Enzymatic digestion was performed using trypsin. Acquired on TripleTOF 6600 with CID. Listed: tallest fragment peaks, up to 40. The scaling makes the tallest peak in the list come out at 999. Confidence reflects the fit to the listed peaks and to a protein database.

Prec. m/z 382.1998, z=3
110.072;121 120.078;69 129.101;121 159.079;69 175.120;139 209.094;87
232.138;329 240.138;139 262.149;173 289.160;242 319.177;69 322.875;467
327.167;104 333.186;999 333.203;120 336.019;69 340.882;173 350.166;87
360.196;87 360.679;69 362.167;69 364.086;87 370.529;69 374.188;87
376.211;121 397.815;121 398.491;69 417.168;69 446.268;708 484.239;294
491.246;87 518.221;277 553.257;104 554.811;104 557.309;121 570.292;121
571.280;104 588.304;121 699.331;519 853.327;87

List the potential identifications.
KEPESQLASR (0.90)

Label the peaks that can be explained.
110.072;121[?] 120.078;69[?] 129.101;121[?] 159.079;69[?] 175.120;139[y1] 209.094;87[?]
232.138;329[?] 240.138;139[b2-H2O] 262.149;173[y2] 289.160;242[?] 319.177;69[?] 322.875;467[?]
327.167;104[?] 333.186;999[y3] 333.203;120[?] 336.019;69[?] 340.882;173[?] 350.166;87[b6^2]
360.196;87[?] 360.679;69[?] 362.167;69[?] 364.086;87[?] 370.529;69[?] 374.188;87[?]
376.211;121[?] 397.815;121[?] 398.491;69[?] 417.168;69[?] 446.268;708[y4] 484.239;294[b4]
491.246;87[?] 518.221;277[?] 553.257;104[b5-H2O] 554.811;104[?] 557.309;121[y5-NH3] 570.292;121[?]
571.280;104[b5] 588.304;121[?] 699.331;519[b6] 853.327;87[?]

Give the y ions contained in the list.
y1, y2, y3 and y4.

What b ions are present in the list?
b4, b5 and b6.

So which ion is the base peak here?
The signal at m/z 333.186 corresponds to y3, namely the last 3 residues (ASR), charge 1+.

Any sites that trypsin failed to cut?
1 left uncut: after K1.